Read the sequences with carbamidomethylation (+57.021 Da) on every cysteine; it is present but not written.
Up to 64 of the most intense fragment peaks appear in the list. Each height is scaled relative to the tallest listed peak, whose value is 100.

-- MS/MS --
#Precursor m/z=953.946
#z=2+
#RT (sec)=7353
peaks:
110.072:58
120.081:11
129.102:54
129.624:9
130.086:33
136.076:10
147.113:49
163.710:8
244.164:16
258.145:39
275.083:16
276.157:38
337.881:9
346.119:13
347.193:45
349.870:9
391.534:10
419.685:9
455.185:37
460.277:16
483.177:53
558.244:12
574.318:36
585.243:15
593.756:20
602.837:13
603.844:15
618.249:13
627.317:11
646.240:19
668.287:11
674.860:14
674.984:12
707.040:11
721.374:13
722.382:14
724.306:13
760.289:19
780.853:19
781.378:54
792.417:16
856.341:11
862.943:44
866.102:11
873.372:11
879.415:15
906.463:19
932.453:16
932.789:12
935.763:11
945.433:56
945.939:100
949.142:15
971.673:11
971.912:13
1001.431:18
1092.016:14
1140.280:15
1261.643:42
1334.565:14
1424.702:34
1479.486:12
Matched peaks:
mz,ion
147.11,y1
276.16,y2
347.19,y3
460.28,y4
574.32,y5
721.37,y6
792.42,y7
906.46,y8
1261.64,y11
1424.70,y12
781.38,y13^2+
275.08,b2
346.12,b3
483.18,b4
646.24,b5
760.29,b6
873.37,b7
1001.43,b8
558.24,b9^2+
593.76,b10^2+
724.31,b12^2+
780.85,b13^2+
129.10,y1-H2O
130.09,y1-NH3
258.15,y2-H2O
856.34,b7-NH3
585.24,b10-NH3^2+
455.19,a4
618.25,a5
945.43,precursor-NH3^2+
110.07,immonium H
120.08,immonium F
136.08,immonium Y
945.94,precursor-NH3^2+ 13C
Top hit: CNAHYNLQNAFNLAEK, confident
Monoisotopic mass: 1905.8792 Da
Intensity explained: 73%
Source protein: Spectrin beta chain, non-erythrocytic 2 (SPTBN2, O15020)
Residues: 231-246

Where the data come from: Sample source (organism): Homo sapiens. Sample conditions: method: Q Exactive, LC-MS/MS. enzyme=trypsin. The method of fragmentation was HCD.